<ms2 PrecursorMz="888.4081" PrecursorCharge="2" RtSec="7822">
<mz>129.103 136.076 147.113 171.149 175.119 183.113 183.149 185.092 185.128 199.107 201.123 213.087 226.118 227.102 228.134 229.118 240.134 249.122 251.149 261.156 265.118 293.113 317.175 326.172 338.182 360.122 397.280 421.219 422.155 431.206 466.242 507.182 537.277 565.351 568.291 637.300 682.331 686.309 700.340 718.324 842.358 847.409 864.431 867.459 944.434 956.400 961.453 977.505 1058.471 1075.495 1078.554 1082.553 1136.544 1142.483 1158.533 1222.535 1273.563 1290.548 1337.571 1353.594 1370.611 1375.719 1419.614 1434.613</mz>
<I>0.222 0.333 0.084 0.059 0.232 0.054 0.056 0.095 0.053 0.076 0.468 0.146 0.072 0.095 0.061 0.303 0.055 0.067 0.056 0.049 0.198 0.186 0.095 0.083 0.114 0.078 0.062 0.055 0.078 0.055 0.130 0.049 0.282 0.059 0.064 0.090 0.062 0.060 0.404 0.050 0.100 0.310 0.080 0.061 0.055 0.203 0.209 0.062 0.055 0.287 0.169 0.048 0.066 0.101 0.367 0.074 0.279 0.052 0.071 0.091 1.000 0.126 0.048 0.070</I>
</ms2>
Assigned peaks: imm. Y 136.076 | y1 175.119 | a2 201.123 | b2 229.118 | int IPD 326.172 | y2 338.182 | int PDM(ox) 360.122 | y3 466.242 | y4 537.277 | y5 700.340 | y6 847.409 | y7-NH3 944.434 | y7 961.453 | b9-H2O 1058.471 | y8 1075.495 | y9-CH4SO 1158.533 | y9 1222.535 | y10-CH4SO 1273.563 | y10 1337.571 | y11-CH4SO 1370.611 | y11 1434.613
Interpretation: DLIPDM(ox)NNFYAQYR
P(correct): 0.99
Other contenders: none
Modifications: oxidation on M6 | Chemical formula: C79H114N20O25S | Monoisotopic mass: 1774.7985 Da | Mass error: +1.8 ppm | Share of listed intensity explained: 59% | Source protein: Succinate dehydrogenase [ubiquinone] iron-sulfur subunit, mitochondrial (A0A5K4EI03) | Measured neutral mass: 1774.802 Da | Residues the ladder does not order: D1-L2

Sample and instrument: The sample was taken from Schistosoma mansoni. Conditions of this sample: material: male head; time: adult, 45 days after mouse infection; sex: male. Peptides were generated by digestion with trypsin.